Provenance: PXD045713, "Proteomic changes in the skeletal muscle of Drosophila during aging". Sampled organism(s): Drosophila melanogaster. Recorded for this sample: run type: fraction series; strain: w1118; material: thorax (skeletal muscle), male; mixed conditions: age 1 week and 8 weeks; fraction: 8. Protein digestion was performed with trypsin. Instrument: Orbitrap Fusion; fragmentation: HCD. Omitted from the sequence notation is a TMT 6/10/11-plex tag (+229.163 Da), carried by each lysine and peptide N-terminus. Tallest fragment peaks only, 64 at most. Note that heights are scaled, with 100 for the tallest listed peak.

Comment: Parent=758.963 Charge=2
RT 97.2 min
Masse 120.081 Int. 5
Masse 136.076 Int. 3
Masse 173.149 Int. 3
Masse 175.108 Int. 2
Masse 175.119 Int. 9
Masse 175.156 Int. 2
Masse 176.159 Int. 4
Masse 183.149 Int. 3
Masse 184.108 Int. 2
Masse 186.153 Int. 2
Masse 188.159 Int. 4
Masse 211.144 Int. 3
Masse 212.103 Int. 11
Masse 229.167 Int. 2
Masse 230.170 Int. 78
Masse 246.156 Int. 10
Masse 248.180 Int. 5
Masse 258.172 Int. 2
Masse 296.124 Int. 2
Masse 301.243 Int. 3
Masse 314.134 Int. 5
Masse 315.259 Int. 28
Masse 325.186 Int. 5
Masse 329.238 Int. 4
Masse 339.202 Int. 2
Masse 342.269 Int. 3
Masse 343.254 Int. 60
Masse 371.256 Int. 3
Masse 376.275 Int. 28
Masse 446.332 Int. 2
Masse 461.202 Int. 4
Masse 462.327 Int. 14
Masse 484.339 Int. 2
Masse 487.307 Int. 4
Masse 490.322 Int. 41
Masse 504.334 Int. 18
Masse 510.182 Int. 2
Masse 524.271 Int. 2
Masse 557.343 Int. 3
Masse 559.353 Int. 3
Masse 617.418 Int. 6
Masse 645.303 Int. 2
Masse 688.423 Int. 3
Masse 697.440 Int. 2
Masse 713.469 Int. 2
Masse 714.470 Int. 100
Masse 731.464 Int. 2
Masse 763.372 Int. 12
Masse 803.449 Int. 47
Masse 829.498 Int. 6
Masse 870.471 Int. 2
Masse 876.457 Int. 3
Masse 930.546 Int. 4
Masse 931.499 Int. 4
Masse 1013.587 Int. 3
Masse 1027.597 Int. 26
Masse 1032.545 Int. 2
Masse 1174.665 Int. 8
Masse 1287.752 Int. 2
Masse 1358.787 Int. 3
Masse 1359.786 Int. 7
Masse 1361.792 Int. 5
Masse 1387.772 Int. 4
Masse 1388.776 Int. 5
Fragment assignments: immonium F 120.081, int PL-CO 183.149, int PL 211.144, whole tag 230.170, int PTD-H2O 296.124, int PTD 314.134, a1 315.259, int PLQ 339.202, b1 343.254, y1 376.275, int FPTD 461.202, a2 462.327, y2-NH3 487.307, b2 490.322, y2 504.334, int PTDPL 524.271, y3 617.418, b4 688.423, y4-NH3 697.440, y4 714.470, b5 803.449, y5 829.498, y6 930.546, b7 1013.587, y7 1027.597, y8 1174.665
Match: LFPTDPLQK
Estimated probability: 0.99
Competing matches: -
Mods: only the fixed ones | Elemental formula: C66[13C]8H119N13[15N]2O18 | Share of listed intensity explained: 78% | Protein match: IP16242p (Q29QZ8) | Residues: 119-127 | Protein's organism: Drosophila melanogaster | Measured neutral mass: 1515.911 Da